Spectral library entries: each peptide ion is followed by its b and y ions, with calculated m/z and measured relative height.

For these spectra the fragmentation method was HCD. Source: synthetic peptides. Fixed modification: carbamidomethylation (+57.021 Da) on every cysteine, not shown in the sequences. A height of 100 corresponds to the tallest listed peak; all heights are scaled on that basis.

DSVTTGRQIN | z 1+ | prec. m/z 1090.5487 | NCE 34
133.061 ... 3 y1+; 203.066 ... 2 b2+; 302.135 ... 3 b3+; 374.203 ... 7 y3+; 403.182 ... 8 b4+; 504.230 ... 3 b5+; 530.305 ... 3 y4+; 561.251 ... 2 b6+; 587.326 ... 7 y5+; 688.374 ... 5 y6+;
717.353 ... 37 b7+; 789.421 ... 3 y7+; 845.411 ... 23 b8+; 888.490 ... 2 y8+; 958.495 ... 76 b9+; 975.522 ... 100 y9+

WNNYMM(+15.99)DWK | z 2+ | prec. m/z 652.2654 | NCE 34
147.113 ... 39 y1+; 301.130 ... 37 b2+; 333.192 ... 100 y2+; 415.172 ... 9 b3+; 448.219 ... 22 y3+; 559.226 ... 2 y8++; 595.254 ... 32 y4+; 726.295 ... 37 y5+; 889.358 ... 24 y6+; 1003.401 ... 31 y7+;
1117.444 ... 28 y8+

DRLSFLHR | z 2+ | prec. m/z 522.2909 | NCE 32
175.119 ... 48 y1+; 272.135 ... 6 b2+; 312.178 ... 5 y2+; 330.185 ... 1 y5++; 385.219 ... 1 b3+; 386.727 ... 2 y6++; 425.262 ... 3 y3+; 435.235 ... 4 b7++; 464.777 ... 100 y7++; 472.251 ... 1 b4+;
572.330 ... 5 y4+; 619.320 ... 4 b5+; 659.362 ... 15 y5+; 732.404 ... 17 b6+; 772.446 ... 18 y6+; 869.463 ... 23 b7+

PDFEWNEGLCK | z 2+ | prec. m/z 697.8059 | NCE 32
147.113 ... 10 y1+; 213.087 ... 100 b2+; 307.143 ... 54 y2+; 360.155 ... 36 b3+; 420.228 ... 7 y3+; 477.249 ... 38 y4+; 489.198 ... 28 b4+; 606.292 ... 27 y5+; 675.277 ... 8 b5+; 720.334 ... 46 y6+;
789.320 ... 3 b6+; 906.414 ... 70 y7+; 918.363 ... 3 b7+; 975.384 ... 4 b8+; 1035.456 ... 36 y8+; 1088.468 ... 1 b9+; 1182.525 ... 44 y9+; 1297.552 ... 49 y10+

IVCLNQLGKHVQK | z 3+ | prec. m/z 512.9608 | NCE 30
147.113 ... 8 y1+; 213.160 ... 14 b2+; 256.153 ... 1 y4++; 275.171 ... 6 y2+; 373.190 ... 4 b3+; 374.240 ... 4 y3+; 469.283 ... 2 y8++; 511.299 ... 7 y4+; 526.304 ... 10 y9++; 582.321 ... 1 b10++;
582.846 ... 13 y10++; 662.861 ... 100 y11++; 696.415 ... 11 y6+; 712.396 ... 39 y12++; 728.376 ... 1 b6+; 809.499 ... 7 y7+; 937.558 ... 2 y8+; 1051.601 ... 8 y9+; 1164.685 ... 2 y10+

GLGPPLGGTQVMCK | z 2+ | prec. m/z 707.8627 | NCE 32
147.113 ... 12 y1+; 171.113 ... 8 b2+; 228.134 ... 8 b3+; 307.143 ... 22 y2+; 325.187 ... 5 b4+; 422.240 ... 5 b5+; 438.184 ... 18 y3+; 535.324 ... 6 b6+; 537.252 ... 9 y4+; 545.773 ... 16 y10++;
592.345 ... 2 b7+; 594.299 ... 100 y11++; 622.810 ... 12 y12++; 665.311 ... 2 y5+; 750.414 ... 5 b9+; 766.359 ... 5 y6+; 823.380 ... 11 y7+; 880.402 ... 51 y8+; 993.486 ... 16 y9+; 1090.538 ... 81 y10+;
1187.591 ... 7 y11+; 1244.613 ... 5 y12+

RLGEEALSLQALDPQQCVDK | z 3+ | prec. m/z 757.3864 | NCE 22
147.113 ... 8 y1+; 262.140 ... 20 y2+; 361.208 ... 5 y3+; 428.730 ... 6 b8++; 437.708 ... 44 y7++; 485.272 ... 10 b9++; 495.221 ... 17 y8++; 521.239 ... 15 y4+; 549.301 ... 40 b10++; 551.763 ... 12 y9++;
584.820 ... 100 b11++; 587.282 ... 11 y10++; 641.362 ... 26 b12++; 649.297 ... 6 y5+; 651.311 ... 11 y11++; 656.336 ... 7 b6+; 698.875 ... 29 b13++; 707.853 ... 5 y12++; 751.369 ... 43 y13++; 769.420 ... 26 b7+;
856.452 ... 23 b8+; 874.409 ... 99 y7+; 955.475 ... 8 b17++; 969.536 ... 24 b9+; 989.436 ... 74 y8+; 1005.010 ... 11 b18++; 1097.595 ... 15 b10+; 1102.520 ... 37 y9+; 1168.632 ... 20 b11+; 1173.557 ... 23 y10+;
1281.716 ... 5 b12+; 1301.615 ... 7 y11+; 1396.743 ... 12 b13+